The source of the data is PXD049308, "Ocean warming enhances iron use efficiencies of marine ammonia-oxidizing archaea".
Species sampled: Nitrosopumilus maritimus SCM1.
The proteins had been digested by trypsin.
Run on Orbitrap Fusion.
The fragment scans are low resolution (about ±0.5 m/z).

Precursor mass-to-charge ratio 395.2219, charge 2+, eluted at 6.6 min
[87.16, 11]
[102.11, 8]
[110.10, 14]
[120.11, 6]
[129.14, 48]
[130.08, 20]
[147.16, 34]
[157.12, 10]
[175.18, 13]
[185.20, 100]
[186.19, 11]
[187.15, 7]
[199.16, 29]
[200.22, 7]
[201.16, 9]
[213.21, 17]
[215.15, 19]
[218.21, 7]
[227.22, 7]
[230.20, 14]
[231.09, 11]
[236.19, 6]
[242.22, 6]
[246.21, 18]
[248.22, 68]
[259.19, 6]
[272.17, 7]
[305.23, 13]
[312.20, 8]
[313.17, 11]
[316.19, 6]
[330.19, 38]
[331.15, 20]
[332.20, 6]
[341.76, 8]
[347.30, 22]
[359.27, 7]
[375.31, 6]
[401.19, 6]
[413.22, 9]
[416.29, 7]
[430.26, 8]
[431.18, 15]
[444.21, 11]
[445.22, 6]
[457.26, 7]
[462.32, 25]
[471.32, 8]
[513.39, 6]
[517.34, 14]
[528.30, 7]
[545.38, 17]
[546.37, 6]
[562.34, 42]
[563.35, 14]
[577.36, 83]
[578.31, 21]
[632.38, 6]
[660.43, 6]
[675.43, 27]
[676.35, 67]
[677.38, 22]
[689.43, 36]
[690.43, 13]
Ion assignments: [(129.14, "y_1-H2O+"), (147.16, "y_1+"), (185.20, "a_2+"), (213.21, "b_2+"), (230.20, "y_2-H2O+"), (248.22, "y_2+"), (347.30, "y_3+"), (462.32, "y_4+"), (577.36, "y_5+"), (578.31, "y_5+ isotope"), (676.35, "y_6+"), (677.38, "y_6+ isotope")]
Best match: LVDDVTK
Confidence: 99%
Close rivals: none found
Formula: C34H60N8O13
Mass error: +1.6 ppm
Matched intensity: 45%
Backbone bonds with an ion: 6 of 6
Protein's organism: Nitrosopumilus maritimus